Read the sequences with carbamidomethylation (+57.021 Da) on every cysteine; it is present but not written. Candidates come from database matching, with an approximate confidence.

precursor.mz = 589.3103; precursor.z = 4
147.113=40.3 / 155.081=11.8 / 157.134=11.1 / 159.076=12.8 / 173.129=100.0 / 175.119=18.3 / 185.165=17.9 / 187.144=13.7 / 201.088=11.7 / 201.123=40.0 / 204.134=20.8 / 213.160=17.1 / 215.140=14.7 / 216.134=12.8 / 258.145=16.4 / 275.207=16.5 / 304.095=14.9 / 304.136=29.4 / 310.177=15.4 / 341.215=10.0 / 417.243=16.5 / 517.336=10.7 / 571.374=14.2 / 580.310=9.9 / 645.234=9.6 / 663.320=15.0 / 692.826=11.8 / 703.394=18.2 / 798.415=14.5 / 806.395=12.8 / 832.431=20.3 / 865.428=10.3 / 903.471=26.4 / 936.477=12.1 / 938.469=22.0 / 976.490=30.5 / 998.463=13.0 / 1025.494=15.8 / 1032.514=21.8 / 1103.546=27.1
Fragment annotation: [(147.113, "y(1)"), (159.076, "int(SA)"), (173.129, "a(2)"), (201.088, "int(AE)"), (201.123, "b(2)"), (275.207, "y(2)"), (517.336, "y(4)"), (703.394, "y(6)"), (832.431, "y(7)"), (903.471, "y(8)"), (1032.514, "y(9)"), (1103.546, "y(10)")]
Shortlist:
- LSAERPLNEQIAEAEADEIKK 90%
Modifications: none; Calculated monoisotopic mass: 2353.2125 Da; Precursor mass error: -0.2 ppm; Bonds covered: 9 of 20; Species: Bos taurus

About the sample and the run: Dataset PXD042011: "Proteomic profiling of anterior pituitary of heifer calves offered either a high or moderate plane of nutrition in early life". The sample originates from Bos taurus. Experimental condition: material: anterior pituitary; time: 21 weeks of age. Protein cleavage by trypsin. Spectra from Q Exactive HF, fragmentation method HCD.